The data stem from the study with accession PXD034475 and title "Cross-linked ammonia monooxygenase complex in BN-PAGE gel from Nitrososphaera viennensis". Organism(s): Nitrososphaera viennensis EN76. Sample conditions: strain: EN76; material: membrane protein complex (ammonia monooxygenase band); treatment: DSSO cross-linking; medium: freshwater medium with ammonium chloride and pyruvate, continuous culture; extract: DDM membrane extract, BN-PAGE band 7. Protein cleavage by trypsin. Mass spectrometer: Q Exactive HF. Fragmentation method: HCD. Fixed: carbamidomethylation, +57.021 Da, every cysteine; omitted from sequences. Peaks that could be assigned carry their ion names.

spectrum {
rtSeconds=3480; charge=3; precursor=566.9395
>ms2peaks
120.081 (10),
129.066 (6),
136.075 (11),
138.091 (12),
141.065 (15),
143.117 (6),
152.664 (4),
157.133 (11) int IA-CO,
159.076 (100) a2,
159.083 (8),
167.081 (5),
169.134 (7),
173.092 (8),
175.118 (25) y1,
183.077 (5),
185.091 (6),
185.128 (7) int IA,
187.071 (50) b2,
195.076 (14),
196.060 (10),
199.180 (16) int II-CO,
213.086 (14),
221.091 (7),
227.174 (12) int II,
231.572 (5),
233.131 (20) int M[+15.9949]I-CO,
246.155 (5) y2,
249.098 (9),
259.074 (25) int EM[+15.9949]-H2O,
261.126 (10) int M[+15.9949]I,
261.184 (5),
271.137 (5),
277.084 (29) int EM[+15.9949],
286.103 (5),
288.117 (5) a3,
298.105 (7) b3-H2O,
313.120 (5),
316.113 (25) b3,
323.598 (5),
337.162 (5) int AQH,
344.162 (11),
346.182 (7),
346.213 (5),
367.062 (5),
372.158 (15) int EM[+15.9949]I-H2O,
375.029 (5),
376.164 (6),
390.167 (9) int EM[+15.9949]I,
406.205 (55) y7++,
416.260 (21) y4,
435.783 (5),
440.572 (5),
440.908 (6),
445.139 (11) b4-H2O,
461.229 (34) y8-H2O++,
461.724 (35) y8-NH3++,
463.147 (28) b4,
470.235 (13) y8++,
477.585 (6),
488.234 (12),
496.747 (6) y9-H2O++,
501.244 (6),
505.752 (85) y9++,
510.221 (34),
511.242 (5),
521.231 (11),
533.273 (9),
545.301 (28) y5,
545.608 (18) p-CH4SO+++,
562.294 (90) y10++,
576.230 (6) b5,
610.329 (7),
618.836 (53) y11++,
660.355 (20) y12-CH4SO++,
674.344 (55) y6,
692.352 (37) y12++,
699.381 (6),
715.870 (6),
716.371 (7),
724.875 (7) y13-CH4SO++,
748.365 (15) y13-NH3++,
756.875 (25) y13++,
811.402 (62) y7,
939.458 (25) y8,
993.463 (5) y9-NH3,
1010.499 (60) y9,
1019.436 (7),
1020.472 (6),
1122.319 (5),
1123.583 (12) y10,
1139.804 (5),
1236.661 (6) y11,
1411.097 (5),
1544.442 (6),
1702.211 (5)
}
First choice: DAEM[+15.9949]IIAQHEEGLAR
Confidence in the match: confident
Other possibilities: none in contention
Modified residues: oxidation on M4; Formula: C70H115N21O26S; Calculated monoisotopic mass: 1697.8043 Da; Precursor mass error: -4.5 ppm; Matched intensity: 75%; Cleavages seen: 12 of 14; Protein's organism: Nitrososphaera viennensis; Residues the ladder does not order: D1-A2, G12-L13